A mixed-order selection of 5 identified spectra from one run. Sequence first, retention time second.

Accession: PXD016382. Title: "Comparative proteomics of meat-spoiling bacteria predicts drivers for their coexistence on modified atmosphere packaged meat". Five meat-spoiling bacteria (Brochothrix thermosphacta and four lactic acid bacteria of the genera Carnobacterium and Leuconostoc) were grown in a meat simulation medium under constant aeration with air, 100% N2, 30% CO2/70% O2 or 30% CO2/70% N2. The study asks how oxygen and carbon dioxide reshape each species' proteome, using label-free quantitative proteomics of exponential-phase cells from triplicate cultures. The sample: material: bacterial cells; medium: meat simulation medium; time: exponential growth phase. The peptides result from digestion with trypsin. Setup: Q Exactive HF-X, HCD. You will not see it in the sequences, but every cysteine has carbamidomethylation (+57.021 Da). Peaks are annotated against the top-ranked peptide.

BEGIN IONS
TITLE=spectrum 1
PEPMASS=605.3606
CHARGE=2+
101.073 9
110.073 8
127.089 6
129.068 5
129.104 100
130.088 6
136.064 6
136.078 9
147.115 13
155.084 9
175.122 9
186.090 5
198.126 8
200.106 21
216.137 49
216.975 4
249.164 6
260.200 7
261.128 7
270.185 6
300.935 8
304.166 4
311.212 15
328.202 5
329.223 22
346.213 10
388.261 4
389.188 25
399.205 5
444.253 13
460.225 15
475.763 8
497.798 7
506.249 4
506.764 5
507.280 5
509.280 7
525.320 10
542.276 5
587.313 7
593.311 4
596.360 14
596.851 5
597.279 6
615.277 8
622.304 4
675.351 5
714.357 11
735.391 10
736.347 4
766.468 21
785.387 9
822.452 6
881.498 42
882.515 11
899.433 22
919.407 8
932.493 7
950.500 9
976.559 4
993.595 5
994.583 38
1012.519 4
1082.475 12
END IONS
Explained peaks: y1 +K 147.115; y2 +I 260.200; y3 +Q 388.261; y4 +H 525.320; y5 +A 596.360; y7 +GL 766.468; y8 +N(deam) 881.498; y9 +L 994.583; y9^2 497.798; b2 +SK 216.137; b3 +L 329.223; b4 +N(deam) 444.253; b8 822.452; b9^2 +Q 475.763; y1-H2O 129.104; y1-NH3 130.088; b2-H2O 198.126; b3-H2O 311.212; p-NH3^2 596.851; immonium Q 101.073; immonium H 110.073
Assignment: SKLN(deam)GLAHQIK, probability 99%
Eluted at 30.0 min

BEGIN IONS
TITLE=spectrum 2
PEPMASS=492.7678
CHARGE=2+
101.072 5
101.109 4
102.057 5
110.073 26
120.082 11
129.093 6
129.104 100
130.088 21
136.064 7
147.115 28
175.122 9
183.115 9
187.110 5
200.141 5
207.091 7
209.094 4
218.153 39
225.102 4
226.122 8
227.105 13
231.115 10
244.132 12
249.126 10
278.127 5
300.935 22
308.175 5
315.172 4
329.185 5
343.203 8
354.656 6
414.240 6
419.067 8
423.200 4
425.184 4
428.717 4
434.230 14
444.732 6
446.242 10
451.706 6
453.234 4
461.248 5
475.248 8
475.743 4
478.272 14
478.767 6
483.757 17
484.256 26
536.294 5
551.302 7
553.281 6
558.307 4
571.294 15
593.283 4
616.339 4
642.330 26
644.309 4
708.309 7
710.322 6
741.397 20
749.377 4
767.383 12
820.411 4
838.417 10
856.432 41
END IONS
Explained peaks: y1 +K 147.115; y2 +A 218.153; y4 +SE 434.230; y5 +H 571.294; y6 +A 642.330; y7 +V 741.397; y8 +D 856.432; y8^2 428.717; b2 +KD 244.132; b3 +V 343.203; b4 +A 414.240; b5 +H 551.302; b7 +SE 767.383; b8 +A 838.417; y1-H2O 129.104; y1-NH3 130.088; y2-H2O 200.141; y3-H2O 329.185; y5-H2O 553.281; b2-H2O 226.122; b2-NH3 227.105; b7-H2O 749.377; b8-H2O 820.411; a1 101.109; p-H2O^2 483.757; p-NH3^2 484.256; int. HS-H2O 207.091; int. HS 225.102; int. VAH 308.175; int. AHSE 425.184; immonium E 102.057; immonium H 110.073
Assignment: KDVAHSEAK, probability 99%
Eluted at 25.3 min

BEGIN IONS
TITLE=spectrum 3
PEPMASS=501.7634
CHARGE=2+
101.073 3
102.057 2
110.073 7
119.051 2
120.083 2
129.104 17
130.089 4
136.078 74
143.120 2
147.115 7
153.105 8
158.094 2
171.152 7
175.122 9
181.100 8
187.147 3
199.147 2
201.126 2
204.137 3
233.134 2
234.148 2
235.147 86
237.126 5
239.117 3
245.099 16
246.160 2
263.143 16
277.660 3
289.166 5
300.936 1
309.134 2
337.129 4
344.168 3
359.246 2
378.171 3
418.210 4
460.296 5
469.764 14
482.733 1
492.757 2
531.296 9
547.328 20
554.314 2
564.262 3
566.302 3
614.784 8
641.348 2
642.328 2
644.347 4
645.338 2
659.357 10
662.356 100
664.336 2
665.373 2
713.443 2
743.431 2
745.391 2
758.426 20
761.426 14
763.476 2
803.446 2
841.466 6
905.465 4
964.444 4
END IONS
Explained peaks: y1 +R 175.122; y3 +GG 289.166; y4 +E 418.210; y5 +L 531.296; y6 +Q 659.357; y7 +V 758.426; y8 +M(ox) 905.465; b2 +PM(ox) 245.099; b3 +V 344.168; y1-NH3 158.094; y6-H2O 641.348; y6-NH3 642.328; y8-CH4SO 841.466; b2-CH4SO 181.100; p-CH4SO^2 469.764; p-H2O^2 492.757; immonium Q 101.073; immonium E 102.057
Assignment: PM(ox)VQLEGGR, probability 99%
Eluted at 31.2 min

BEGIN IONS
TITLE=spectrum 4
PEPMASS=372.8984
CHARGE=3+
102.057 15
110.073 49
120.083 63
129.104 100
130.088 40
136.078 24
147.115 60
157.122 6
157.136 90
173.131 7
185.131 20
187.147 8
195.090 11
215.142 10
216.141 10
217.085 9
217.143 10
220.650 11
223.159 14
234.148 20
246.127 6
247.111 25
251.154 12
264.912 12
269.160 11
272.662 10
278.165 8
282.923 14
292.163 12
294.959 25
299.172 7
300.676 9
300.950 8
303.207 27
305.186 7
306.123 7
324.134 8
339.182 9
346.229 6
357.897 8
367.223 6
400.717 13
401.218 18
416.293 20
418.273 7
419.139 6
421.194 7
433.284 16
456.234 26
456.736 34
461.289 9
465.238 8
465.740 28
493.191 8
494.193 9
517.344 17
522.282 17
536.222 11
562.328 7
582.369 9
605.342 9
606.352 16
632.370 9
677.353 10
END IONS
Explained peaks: y1 +K 147.115; y3 +GV 303.207; y4 +L 416.293; y5 +T 517.344; y6 +N(deam) 632.370; b2^2 +KK 129.104; b5^2 +DIN(deam) 300.676; y1-NH3 130.088; b5-NH3^2 292.163; p-NH3^3 367.223
Assignment: KKDIN(deam)TLGVK, probability 99%
Eluted at 27.5 min

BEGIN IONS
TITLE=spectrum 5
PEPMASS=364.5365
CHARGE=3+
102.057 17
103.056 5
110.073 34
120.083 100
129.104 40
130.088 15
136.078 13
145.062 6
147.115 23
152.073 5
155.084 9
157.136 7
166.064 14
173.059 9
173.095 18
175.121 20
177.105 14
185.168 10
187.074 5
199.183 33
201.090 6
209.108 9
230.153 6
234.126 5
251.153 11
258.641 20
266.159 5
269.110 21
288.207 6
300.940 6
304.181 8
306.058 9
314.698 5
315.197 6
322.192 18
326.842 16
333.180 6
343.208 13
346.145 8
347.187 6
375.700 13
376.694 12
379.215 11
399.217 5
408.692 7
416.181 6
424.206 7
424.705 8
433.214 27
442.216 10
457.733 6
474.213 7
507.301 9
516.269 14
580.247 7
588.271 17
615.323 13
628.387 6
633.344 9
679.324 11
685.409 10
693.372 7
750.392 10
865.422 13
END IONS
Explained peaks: y1 +K 147.115; y4 +MTK 507.301; y6 +GE 693.372; y6^2 347.187; y7 +G 750.392; y7^2 375.700; y8 +N(deam) 865.422; y8^2 433.214; y9^3 +L 326.842; y1-H2O 129.104; y1-NH3 130.088; y8-H2O^2 424.206; y8-NH3^2 424.705; a2 199.183; immonium E 102.057
Assignment: LLN(deam)GGEMTKK, probability 99%
Eluted at 30.2 min